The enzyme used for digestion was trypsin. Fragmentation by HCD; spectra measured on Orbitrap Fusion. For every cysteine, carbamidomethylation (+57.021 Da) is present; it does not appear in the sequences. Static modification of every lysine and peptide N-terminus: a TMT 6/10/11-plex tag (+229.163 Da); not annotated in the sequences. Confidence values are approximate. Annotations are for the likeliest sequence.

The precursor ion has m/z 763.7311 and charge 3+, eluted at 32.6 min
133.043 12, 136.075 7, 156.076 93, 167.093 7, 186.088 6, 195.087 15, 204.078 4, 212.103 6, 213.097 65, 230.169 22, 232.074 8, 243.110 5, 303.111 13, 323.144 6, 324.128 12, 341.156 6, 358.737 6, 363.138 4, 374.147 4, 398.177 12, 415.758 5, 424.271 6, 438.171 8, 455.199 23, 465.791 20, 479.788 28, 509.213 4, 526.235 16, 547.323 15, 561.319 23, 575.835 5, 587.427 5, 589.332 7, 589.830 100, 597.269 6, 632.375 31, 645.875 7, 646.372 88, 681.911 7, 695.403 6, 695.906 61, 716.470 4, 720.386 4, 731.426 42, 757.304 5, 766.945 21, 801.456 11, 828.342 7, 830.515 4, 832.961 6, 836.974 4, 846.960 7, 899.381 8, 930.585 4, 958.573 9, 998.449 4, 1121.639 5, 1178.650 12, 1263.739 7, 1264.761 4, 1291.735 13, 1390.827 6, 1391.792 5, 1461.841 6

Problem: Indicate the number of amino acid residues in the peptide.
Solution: The peptide is 19 residues long.

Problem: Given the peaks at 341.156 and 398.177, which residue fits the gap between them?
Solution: It works out to 57.021, which fits glycine (G) (residue mass 57.021).

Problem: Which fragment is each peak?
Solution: y1 +H 156.076, y2 +G 213.097, y3 +Q 341.156, y4 +G 398.177, y5 +G 455.199, y6 +A 526.235, y7 +A 597.269, y8 +C 757.304, y9 +A 828.342, y10 +A 899.381, y11 +V 998.449, b1 +K 587.427, b2 +E 716.470, b2 2+ 358.737, b4 +GG 830.515, b4 2+ 415.758, b5 +Q 958.573, b5 2+ 479.788, b6 +Y 1121.639, b6 2+ 561.319, b7 +G 1178.650, b7 2+ 589.830, b8 +L 1291.735, b8 2+ 646.372, b9 2+ +V 695.906, b10 +A 1461.841, b10 2+ 731.426, b11 2+ +A 766.945, b12 2+ +C 846.960, y2-H2O 195.087, y3-H2O 323.144, y3-NH3 324.128, y5-NH3 438.171, y6-NH3 509.213, a8 1263.739, int(GQ) 186.088, int(AC-CO) 204.078, int(AC) 232.074, int(GGQ) 243.110, int(AAC) 303.111, int(AACA) 374.147, immonium C(cam) 133.043, immonium Y 136.075, tag ion 230.169

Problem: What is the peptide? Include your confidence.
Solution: KEGGQYGLVAACAAGGQGH
ID confidence: high, 99%

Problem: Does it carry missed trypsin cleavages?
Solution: 1, after K1.

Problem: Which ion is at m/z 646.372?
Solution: At m/z 646.372 the ion is b8 2+, which denotes the first 8 residues (KEGGQYGL), charge 2+.

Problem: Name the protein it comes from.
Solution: Trifunctional enzyme subunit beta, mitochondrial (HADHB, P55084), residues 447 to 465.

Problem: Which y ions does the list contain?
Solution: y1, y2, y3, y4, y5, y6, y7, y8, y9, y10 and y11.